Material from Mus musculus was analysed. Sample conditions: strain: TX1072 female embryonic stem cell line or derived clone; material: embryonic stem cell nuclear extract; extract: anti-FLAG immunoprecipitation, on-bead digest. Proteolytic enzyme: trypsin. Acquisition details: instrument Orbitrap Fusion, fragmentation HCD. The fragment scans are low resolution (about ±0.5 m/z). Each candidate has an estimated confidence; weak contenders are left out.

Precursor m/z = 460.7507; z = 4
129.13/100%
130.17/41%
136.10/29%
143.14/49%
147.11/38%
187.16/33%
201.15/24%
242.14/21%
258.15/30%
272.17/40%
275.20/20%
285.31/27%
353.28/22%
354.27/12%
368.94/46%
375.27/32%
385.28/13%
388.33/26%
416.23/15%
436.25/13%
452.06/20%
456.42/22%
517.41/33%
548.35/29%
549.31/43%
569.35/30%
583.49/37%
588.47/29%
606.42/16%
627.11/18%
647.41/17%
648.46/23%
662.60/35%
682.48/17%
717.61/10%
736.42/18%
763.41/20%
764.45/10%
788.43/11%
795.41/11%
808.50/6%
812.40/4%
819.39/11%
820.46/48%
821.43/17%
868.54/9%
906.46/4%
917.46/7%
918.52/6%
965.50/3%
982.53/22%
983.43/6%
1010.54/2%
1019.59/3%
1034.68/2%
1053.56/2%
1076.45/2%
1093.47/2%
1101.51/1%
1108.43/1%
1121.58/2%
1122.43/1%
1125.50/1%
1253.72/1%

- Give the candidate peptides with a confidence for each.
  1) SKHTDILKEAEAELQK	firm

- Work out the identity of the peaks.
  {"129.13": "y1-18", "147.11": "y1", "662.60": "b12(2+)", "517.41": "y4", "375.27": "b10(3+)", "569.35": "b5", "588.47": "y5", "285.31": "b5(2+)", "388.33": "y3", "456.42": "p-18(4+)", "353.28": "b3", "275.20": "y2", "627.11": "b11(2+)", "682.48": "b6", "436.25": "b4-18", "795.41": "b7", "788.43": "y7", "917.46": "y8"}

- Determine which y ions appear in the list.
  y1, y2, y3, y4, y5, y7 and y8.

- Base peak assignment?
  mz=129.13; ion=y1-18; description=the last residue (K), charge 1+ after loss of water